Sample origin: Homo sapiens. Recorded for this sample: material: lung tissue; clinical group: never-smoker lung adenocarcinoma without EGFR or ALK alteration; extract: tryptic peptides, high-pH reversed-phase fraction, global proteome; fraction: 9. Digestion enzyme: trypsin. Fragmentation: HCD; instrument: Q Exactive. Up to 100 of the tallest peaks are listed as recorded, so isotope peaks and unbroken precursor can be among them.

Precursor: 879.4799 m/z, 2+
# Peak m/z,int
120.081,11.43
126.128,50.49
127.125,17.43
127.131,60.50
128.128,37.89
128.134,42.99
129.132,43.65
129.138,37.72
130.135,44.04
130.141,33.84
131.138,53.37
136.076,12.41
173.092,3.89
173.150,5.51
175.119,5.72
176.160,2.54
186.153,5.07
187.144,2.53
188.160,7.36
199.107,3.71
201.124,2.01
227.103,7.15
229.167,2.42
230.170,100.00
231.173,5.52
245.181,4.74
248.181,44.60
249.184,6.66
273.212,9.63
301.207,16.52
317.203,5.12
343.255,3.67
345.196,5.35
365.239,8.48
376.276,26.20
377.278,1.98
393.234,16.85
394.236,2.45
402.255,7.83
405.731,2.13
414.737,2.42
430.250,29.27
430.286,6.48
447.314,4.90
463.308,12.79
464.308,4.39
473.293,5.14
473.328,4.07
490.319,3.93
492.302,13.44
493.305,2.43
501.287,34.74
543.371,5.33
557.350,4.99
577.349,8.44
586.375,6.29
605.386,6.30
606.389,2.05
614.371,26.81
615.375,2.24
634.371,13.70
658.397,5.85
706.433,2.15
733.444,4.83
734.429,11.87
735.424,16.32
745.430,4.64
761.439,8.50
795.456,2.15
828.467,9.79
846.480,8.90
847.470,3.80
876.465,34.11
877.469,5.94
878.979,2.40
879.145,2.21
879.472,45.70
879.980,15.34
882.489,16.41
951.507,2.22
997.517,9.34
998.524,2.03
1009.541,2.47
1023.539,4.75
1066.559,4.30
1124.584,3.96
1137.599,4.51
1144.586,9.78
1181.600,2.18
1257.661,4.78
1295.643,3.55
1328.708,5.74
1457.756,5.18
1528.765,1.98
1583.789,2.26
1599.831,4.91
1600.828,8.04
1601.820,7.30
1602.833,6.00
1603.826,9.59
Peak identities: 376.276 [y(1) +K(tmt)], 463.308 [y(2) +S], 577.349 [y(3) +N], 634.371 [y(4) +G], 735.424 [y(5) +T], 882.489 [y(6) +F], 997.517 [y(7) +D], 1144.586 [y(8) +F], 1257.661 [y(9) +L], 1328.708 [y(10) +A], 1457.756 [y(11) +E], 301.207 [b(1) +(tmt)-A], 430.250 [b(2) +E], 501.287 [b(3) +A], 614.371 [b(4) +L], 761.439 [b(5) +F], 876.465 [b(6) +D], 1023.539 [b(7) +F], 1124.584 [b(8) +T], 1181.600 [b(9) +G], 1295.643 [b(10) +N], 273.212 [a(1)], 402.255 [a(2)], 473.293 [a(3)], 586.375 [a(4)], 733.444 [a(5)], 879.472 [prec^2], 120.081 [imm(F)], 230.170 [tag ion], 126.128 [tag reporter], 127.125 [tag reporter], 127.131 [tag reporter], 128.128 [tag reporter], 128.134 [tag reporter], 129.132 [tag reporter], 129.138 [tag reporter], 130.135 [tag reporter], 130.141 [tag reporter], 131.138 [tag reporter], 231.173 [tag ion 13C], 377.278 [y(1) 13C], 464.308 [y(2) 13C], 615.375 [b(4) 13C], 877.469 [b(6) 13C], 879.980 [prec^2 13C], 998.524 [y(7) 13C]
Best match: (tmt)-AEALFDFTGNSK(tmt)
How sure: 0.99
Mods: a TMT 6/10/11-plex tag on the N-terminus and a TMT 6/10/11-plex tag on K12
Calculated monoisotopic mass: 1756.9401 Da
Precursor error: +2.9 ppm
Share of listed intensity explained: 74%
Cleavages seen: 11 of 11
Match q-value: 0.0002
Protein match: Neutrophil cytosol factor 4 (NCF4, Q15080)
Residues: 175-186